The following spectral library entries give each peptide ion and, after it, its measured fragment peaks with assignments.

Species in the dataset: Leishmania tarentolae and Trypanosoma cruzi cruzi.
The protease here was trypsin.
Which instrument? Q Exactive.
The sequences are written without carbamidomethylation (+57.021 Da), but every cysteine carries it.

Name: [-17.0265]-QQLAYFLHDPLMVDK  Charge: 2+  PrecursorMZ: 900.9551
1. peak(129.102, 2822) [y1-H2O]
2. peak(130.086, 2439) [y1-NH3]
3. peak(134.980, 779)
4. peak(136.075, 1099) [imm(Y)]
5. peak(147.113, 4567) [y1]
6. peak(175.406, 909)
7. peak(176.657, 995)
8. peak(178.053, 1146)
9. peak(210.026, 4895)
10. peak(240.096, 1929) [b2]
11. peak(240.405, 829)
12. peak(244.129, 1022) [y2-H2O]
13. peak(262.139, 4826) [y2]
14. peak(325.188, 1311) [a3]
15. peak(353.181, 8573) [b3]
16. peak(361.208, 2334) [y3]
17. peak(401.117, 854)
18. peak(424.219, 9999) [b4]
19. peak(441.256, 1022)
20. peak(492.246, 1572) [y4]
21. peak(549.565, 934)
22. peak(587.280, 2961) [b5]
23. peak(702.387, 4558) [y6]
24. peak(817.399, 1435) [y7]
25. peak(954.475, 2717) [y8]
26. peak(1067.570, 2328) [y9]
27. peak(1099.510, 1910) [b9]
28. peak(1214.619, 2054) [y10]
29. peak(1367.359, 1017)
30. peak(1440.676, 1526) [b12]
Reliability: 99%

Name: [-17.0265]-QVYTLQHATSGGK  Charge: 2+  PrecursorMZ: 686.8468
1. peak(101.072, 373) [imm(Q)]
2. peak(101.108, 245) [imm(K)]
3. peak(110.072, 865) [imm(H)]
4. peak(129.103, 2209) [y1-H2O]
5. peak(130.087, 944) [y1-NH3]
6. peak(136.076, 9999) [imm(Y)]
7. peak(147.113, 1482) [y1]
8. peak(178.053, 500)
9. peak(183.113, 1040) [a2]
10. peak(186.124, 478) [y2-H2O]
11. peak(187.144, 746) [int. TL-CO]
12. peak(204.135, 1210) [y2]
13. peak(209.103, 299) [int. HA]
14. peak(210.025, 208)
15. peak(215.139, 514) [int. TL]
16. peak(237.123, 1637) [int. YT-CO]
17. peak(242.150, 305) [int. LQ]
18. peak(247.108, 946) [int. YT-H2O]
19. peak(249.099, 279)
20. peak(261.156, 1725) [y3]
21. peak(265.119, 1167) [int. YT]
22. peak(310.151, 292) [int. HAT]
23. peak(343.199, 236) [int. TLQ]
24. peak(346.176, 489) [a3]
25. peak(348.188, 2090) [y4]
26. peak(360.028, 206)
27. peak(361.028, 221)
28. peak(374.171, 1711) [b3]
29. peak(397.186, 193) [int. HATS]
30. peak(429.215, 179)
31. peak(430.201, 254)
32. peak(431.193, 407)
33. peak(447.224, 591) [a4]
34. peak(449.236, 2326) [y5]
35. peak(454.205, 189)
36. peak(457.208, 4985) [b4-H2O]
37. peak(475.220, 3818) [b4]
38. peak(500.266, 344) [y10 2+]
39. peak(502.263, 276) [y6-H2O]
40. peak(520.273, 3134) [y6]
41. peak(529.235, 247)
42. peak(542.297, 380)
43. peak(551.297, 186)
44. peak(570.292, 1435) [b5-H2O]
45. peak(581.796, 226) [y11 2+]
46. peak(588.303, 506) [b5]
47. peak(639.322, 588) [y7-H2O]
48. peak(657.221, 229)
49. peak(657.332, 4831) [y7]
50. peak(678.341, 226) [precursor-NH3 2+]
51. peak(750.357, 189)
52. peak(767.381, 713) [y8-H2O]
53. peak(768.366, 2356) [y8-NH3]
54. peak(785.391, 2588) [y8]
55. peak(853.422, 859) [b7]
56. peak(863.443, 202)
57. peak(898.474, 2236) [y9]
58. peak(924.458, 645) [b8]
59. peak(981.497, 282)
60. peak(999.524, 1485) [y10]
61. peak(1007.490, 213) [b9-H2O]
62. peak(1025.496, 424)
63. peak(1112.533, 173) [b10]
64. peak(1226.575, 341) [b12]
Reliability: 99%

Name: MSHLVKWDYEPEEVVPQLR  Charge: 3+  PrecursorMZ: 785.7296
1. peak(170.061, 328)
2. peak(175.119, 1065) [y1]
3. peak(177.822, 296)
4. peak(187.144, 382)
5. peak(198.716, 307)
6. peak(199.107, 2126) [int. EP-CO]
7. peak(200.138, 353)
8. peak(210.026, 410)
9. peak(211.009, 3508)
10. peak(219.078, 286) [b2]
11. peak(221.694, 308)
12. peak(223.155, 285) [int. HL-CO]
13. peak(225.099, 364) [int. SH]
14. peak(227.102, 3137) [int. EP]
15. peak(233.166, 292)
16. peak(251.102, 935) [int. DY-CO]
17. peak(251.150, 754) [int. HL]
18. peak(259.092, 374) [int. EE]
19. peak(265.117, 337) [int. YE-CO]
20. peak(279.096, 308) [int. DY]
21. peak(293.111, 509) [int. YE]
22. peak(302.113, 648) [int. WD]
23. peak(320.114, 301)
24. peak(328.147, 317) [a3]
25. peak(338.128, 1496) [b3-H2O]
26. peak(356.142, 6498) [b3]
27. peak(366.420, 275)
28. peak(423.228, 276)
29. peak(427.219, 435)
30. peak(437.251, 624) [int. SHLV]
31. peak(441.229, 795) [a4]
32. peak(455.213, 1521) [int. PEEV]
33. peak(469.224, 2571) [b4]
34. peak(474.244, 299)
35. peak(496.289, 1059) [y4-NH3]
36. peak(513.315, 9999) [y4]
37. peak(513.390, 590)
38. peak(533.801, 435) [y9 2+]
39. peak(540.296, 491) [a5]
40. peak(544.362, 297)
41. peak(554.283, 603) [int. PEEVV]
42. peak(568.292, 2624) [b5]
43. peak(612.384, 4541) [y5]
44. peak(711.451, 3723) [y6]
45. peak(722.318, 887)
46. peak(807.415, 368)
47. peak(821.386, 382)
48. peak(840.492, 4736) [y7]
49. peak(864.452, 402) [b7-H2O]
50. peak(951.521, 402) [y8-H2O]
51. peak(969.540, 3125) [y8]
52. peak(979.500, 383)
53. peak(997.483, 818)
54. peak(998.499, 626)
55. peak(1066.590, 9208) [y9]
56. peak(1071.534, 403)
57. peak(1108.560, 369)
58. peak(1160.557, 1028) [b9]
59. peak(1195.648, 637)
60. peak(1261.594, 386)
61. peak(1289.600, 2619) [b10]
62. peak(1341.656, 443)
63. peak(1358.690, 499) [y11]
64. peak(1549.097, 381)
Reliability: 99%

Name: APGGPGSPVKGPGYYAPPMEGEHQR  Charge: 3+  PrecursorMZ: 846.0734
1. peak(175.118, 278) [y1]
2. peak(210.025, 273)
3. peak(212.102, 538) [int. PGG]
4. peak(255.144, 275) [a4]
5. peak(272.172, 782)
6. peak(283.140, 557) [b4]
7. peak(325.223, 284) [int. PVK]
8. peak(347.171, 250)
9. peak(375.165, 278) [int. GPGY]
10. peak(435.197, 261)
11. peak(440.234, 598) [y3]
12. peak(453.208, 495) [int. PGGPGS]
13. peak(492.222, 1826) [y8 2+]
14. peak(503.263, 238)
15. peak(506.233, 512) [b7-H2O]
16. peak(524.246, 660) [b7]
17. peak(532.240, 331) [y9-NH3 2+]
18. peak(538.229, 247)
19. peak(540.748, 9999) [y9 2+]
20. peak(566.333, 230) [int. PGSPVK]
21. peak(597.816, 365)
22. peak(609.265, 359) [y5-NH3]
23. peak(626.299, 864) [y5]
24. peak(633.334, 239)
25. peak(643.826, 272)
26. peak(666.325, 228)
27. peak(679.348, 1005)
28. peak(693.350, 443) [b15 2+]
29. peak(702.352, 235) [b9-H2O]
30. peak(714.863, 592)
31. peak(720.368, 901) [b9]
32. peak(728.870, 597) [b16 2+]
33. peak(729.363, 359)
34. peak(737.366, 904)
35. peak(755.346, 486) [y6]
36. peak(777.414, 266)
37. peak(834.434, 227)
38. peak(848.460, 280) [b10]
39. peak(862.447, 289)
40. peak(886.380, 468) [y7]
41. peak(905.483, 328) [b11]
42. peak(908.919, 353) [y16 2+]
43. peak(919.498, 251)
44. peak(933.480, 834)
45. peak(976.523, 302)
46. peak(983.434, 3388) [y8]
47. peak(1006.991, 636) [y18 2+]
48. peak(1060.060, 287)
49. peak(1060.563, 492)
50. peak(1063.463, 305) [y9-NH3]
51. peak(1080.487, 8046) [y9]
52. peak(1127.542, 549) [y21 2+]
53. peak(1151.523, 1254) [y10]
54. peak(1156.051, 336) [y22 2+]
55. peak(1174.600, 416)
56. peak(1184.563, 1100) [y23 2+]
57. peak(1231.617, 291)
58. peak(1288.636, 388)
59. peak(1314.590, 659) [y11]
60. peak(1385.689, 878) [b15]
61. peak(1428.729, 267) [a16]
62. peak(1456.722, 1830) [b16]
63. peak(1631.723, 228) [y14]
64. peak(1688.756, 320) [y15]
Reliability: 99%